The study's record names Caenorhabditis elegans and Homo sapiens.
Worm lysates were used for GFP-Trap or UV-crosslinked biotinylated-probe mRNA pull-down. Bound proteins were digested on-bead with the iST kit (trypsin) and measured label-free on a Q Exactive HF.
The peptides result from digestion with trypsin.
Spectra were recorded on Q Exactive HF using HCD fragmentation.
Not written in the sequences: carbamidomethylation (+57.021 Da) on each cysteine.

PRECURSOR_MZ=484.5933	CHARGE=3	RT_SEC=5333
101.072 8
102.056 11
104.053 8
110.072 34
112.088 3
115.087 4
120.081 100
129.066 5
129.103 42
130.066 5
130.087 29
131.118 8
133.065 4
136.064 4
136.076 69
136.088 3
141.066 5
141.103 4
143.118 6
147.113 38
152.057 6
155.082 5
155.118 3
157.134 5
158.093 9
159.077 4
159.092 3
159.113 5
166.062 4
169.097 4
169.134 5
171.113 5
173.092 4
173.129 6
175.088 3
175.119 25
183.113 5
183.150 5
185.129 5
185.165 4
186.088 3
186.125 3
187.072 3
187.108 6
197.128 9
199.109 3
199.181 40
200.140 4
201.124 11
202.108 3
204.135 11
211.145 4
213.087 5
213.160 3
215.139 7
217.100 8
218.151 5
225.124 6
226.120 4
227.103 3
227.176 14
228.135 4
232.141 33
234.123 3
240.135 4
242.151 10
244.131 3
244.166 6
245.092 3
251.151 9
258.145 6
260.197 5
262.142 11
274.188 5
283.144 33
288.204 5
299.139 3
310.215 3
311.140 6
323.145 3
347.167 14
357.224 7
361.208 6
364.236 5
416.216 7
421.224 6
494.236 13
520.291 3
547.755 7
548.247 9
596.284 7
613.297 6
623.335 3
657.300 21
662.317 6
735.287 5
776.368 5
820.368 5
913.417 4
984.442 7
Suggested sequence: ILLQANHWDVDK
Reliability: firm, 99%
Modified residues: none | Chemical formula: C66H102N18O19 | Theoretical neutral mass: 1450.7569 Da | Precursor error: +0.8 ppm | Backbone bonds with an ion: 7 of 11 | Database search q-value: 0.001 | Protein: Potential E3 ubiquitin-protein ligase ariadne-2 (ari-2, Q22431) | Species: Caenorhabditis elegans | Residues the ladder does not order: L3-Q4, N6-H7, W8-D9
Interpreted peaks: 147.11 -> y1 +K; 262.14 -> y2 +D; 361.21 -> y3 +V; 662.32 -> y5 +WD; 913.42 -> y7 +NH; 984.44 -> y8 +A; 613.30 -> y10^2+ +LQ; 227.18 -> b2 +IL; 129.10 -> y1-H2O; 130.09 -> y1-NH3; 244.13 -> y2-H2O; 323.15 -> y5-NH3^2+; 547.76 -> y9-H2O^2+; 548.25 -> y9-NH3^2+; 199.18 -> a2; 101.07 -> imm Q; 110.07 -> imm H; 159.09 -> imm W